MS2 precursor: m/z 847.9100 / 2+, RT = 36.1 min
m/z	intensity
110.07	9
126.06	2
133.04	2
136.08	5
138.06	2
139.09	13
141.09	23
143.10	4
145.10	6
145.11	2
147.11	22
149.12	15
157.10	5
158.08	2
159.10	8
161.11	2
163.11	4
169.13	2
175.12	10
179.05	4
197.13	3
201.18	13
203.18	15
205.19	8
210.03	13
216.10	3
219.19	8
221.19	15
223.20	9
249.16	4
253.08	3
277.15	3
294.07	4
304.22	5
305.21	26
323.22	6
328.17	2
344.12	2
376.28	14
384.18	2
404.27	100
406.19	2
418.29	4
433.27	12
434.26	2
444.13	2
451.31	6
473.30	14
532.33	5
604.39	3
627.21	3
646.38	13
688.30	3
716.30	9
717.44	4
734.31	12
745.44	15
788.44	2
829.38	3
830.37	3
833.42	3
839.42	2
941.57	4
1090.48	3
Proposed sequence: (itraq8)-QVNVPVMTNNDC(cam), 80%
Identified fragments:
- b4+, 745.44
- b3+, 646.38
- b1+, 433.27
- b2+, 532.33
- b6+, 941.57
- y1+, 179.05
- y2+, 294.07
- Imm-C(cam), 133.04

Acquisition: The specimen is from Penaeus vannamei. Experimental condition: material: hepatopancreas; treatment: white spot syndrome virus infection; time: 12 h post infection. Enzyme: trypsin. Mass spectrometer used: Q Exactive HF.